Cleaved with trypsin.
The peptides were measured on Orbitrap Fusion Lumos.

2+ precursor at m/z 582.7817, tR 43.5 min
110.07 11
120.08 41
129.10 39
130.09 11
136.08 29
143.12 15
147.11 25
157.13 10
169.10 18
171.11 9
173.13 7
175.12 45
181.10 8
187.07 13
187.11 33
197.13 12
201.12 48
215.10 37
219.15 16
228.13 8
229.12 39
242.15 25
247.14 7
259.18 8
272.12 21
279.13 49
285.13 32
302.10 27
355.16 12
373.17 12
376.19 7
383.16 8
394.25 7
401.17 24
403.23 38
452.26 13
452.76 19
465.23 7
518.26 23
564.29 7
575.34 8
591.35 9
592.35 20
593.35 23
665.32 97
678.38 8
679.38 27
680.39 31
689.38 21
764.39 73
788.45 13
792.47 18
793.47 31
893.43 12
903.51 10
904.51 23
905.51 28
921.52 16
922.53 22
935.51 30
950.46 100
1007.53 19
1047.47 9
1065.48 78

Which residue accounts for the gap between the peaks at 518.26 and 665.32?
Taking the difference yields 147.06, in agreement with phenylalanine (F), residue mass 147.07.

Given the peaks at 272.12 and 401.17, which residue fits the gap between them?
The observed gap, 129.05, agrees with the residue mass of glutamate (E), 129.04.

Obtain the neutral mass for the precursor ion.
A neutral mass of 1163.549 Da follows from (m/z − 1.00728) × 2.

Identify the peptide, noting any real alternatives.
1) VN(+0.98)GEVFDLDR [confident]

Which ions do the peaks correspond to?
120.08 [Imm-F], 175.12 [y1], 187.07 [int(GE)], 187.11 [a2], 201.12 [int(EV-CO)], 215.10 [b2], 219.15 [int(VF-CO)], 229.12 [int(EV)], 247.14 [int(VF)], 272.12 [b3], 302.10 [int(N(+0.98)GE)], 373.17 [a4], 376.19 [int(EVF)], 383.16 [b4-H2O], 401.17 [b4], 403.23 [y3], 518.26 [y4], 665.32 [y5], 764.39 [y6], 893.43 [y7], 950.46 [y8], 1047.47 [y9-H2O], 1065.48 [y9]

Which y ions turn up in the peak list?
y1, y3, y4, y5, y6, y7, y8 and y9.

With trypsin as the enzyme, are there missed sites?
None were missed.

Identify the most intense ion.
m/z 950.46 is identified as y8, representing the last 8 residues (GEVFDLDR), charge 1+.

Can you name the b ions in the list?
b2, b3 and b4.